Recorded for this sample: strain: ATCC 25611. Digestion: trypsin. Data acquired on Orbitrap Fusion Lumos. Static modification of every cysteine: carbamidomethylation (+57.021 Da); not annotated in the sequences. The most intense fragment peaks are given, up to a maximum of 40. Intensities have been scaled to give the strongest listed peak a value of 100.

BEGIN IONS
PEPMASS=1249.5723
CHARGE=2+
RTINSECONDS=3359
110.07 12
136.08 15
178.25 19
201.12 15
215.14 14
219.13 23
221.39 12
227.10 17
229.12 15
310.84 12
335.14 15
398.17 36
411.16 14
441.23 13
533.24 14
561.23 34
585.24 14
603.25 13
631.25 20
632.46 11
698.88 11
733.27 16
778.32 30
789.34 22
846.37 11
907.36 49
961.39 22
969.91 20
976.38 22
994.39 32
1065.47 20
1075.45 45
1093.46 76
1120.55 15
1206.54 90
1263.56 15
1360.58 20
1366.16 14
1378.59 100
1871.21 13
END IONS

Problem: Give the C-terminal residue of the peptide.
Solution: Valine, i.e. V.

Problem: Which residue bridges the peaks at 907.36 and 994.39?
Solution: The residue mass of serine (S) is 87.03, which matches the gap of 87.03.

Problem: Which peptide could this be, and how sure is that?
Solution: {"HTGDGYFESVIGDPEGNYVELTV": 0.99}

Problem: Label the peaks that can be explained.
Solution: 219.13 y2+ | 1120.55 y10+ | 411.16 b4+ | 631.25 b6+ | 778.32 b7+ | 907.36 b8+ | 994.39 b9+ | 1093.46 b10+ | 1206.54 b11+ | 1263.56 b12+ | 1378.59 b13+ | 969.91 b18++ | 201.12 y2-H2O+ | 976.38 b9-H2O+ | 1075.45 b10-H2O+ | 1360.58 b13-H2O+ | 961.39 b18-NH3++ | 603.25 a6+ | 215.14 int(LT) | 227.10 int(PE) | 229.12 int(VE) | 335.14 int(GNY) | 398.17 int(PEGN) | 561.23 int(PEGNY) | 110.07 H immonium | 136.08 Y immonium

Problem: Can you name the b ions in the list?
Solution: b4, b6, b7, b8, b9, b10, b11, b12, b13 and b18.

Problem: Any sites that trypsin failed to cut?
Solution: Zero missed sites.